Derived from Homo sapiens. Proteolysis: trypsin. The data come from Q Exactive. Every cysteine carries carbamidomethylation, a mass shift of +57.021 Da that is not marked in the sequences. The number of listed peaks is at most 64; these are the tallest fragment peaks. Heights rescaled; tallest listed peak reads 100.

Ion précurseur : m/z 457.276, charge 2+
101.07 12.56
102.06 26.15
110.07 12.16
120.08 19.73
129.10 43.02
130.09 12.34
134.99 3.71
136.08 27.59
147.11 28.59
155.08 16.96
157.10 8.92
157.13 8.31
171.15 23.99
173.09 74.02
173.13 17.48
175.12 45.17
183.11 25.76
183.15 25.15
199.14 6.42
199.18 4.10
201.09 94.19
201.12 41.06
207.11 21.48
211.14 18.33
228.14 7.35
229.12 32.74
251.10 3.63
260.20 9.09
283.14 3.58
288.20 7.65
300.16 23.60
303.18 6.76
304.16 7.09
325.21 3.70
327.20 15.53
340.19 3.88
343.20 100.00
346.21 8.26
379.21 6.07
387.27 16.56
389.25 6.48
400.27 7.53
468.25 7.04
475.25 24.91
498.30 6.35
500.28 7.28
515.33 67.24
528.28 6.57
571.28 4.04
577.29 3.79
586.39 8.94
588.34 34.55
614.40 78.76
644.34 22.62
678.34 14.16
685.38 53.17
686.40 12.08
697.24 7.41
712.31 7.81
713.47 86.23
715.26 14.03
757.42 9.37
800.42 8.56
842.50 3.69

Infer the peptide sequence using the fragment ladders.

A precursor at m/z 457.276 with charge 2+ means a neutral mass of 912.537 Da.

Take water plus a proton (19.018) as the start and read the y series from the C-terminus:
y1 175.12: +156.10 = R
y2 288.20: +113.08 = L/I
y3 387.27: +99.07 = V
y4 515.33: +128.06 = Q
y5 614.40: +99.07 = V
y6 713.47: +99.07 = V
y7 842.50: +129.03 = E
Last y ion to MH+: 71.04 = A

Take a proton (1.007) as the start and read the b series from the N-terminus:
b2 201.09: +200.08 = tentatively A + E, order unknown
b3 300.16: +99.07 = V

It matches AEVVQVIR, which is 912.539 Da by calculation. Note that the steps do not separate L from I.

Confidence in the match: 99%
Fragment matches:
101.07 immonium Q
102.06 immonium E
173.09 a(2)
175.12 y(1)
201.09 b(2)
288.20 y(2)
300.16 b(3)
327.20 int VVQ
387.27 y(3)
498.30 y(4)-NH3
515.33 y(4)
614.40 y(5)
713.47 y(6)
842.50 y(7)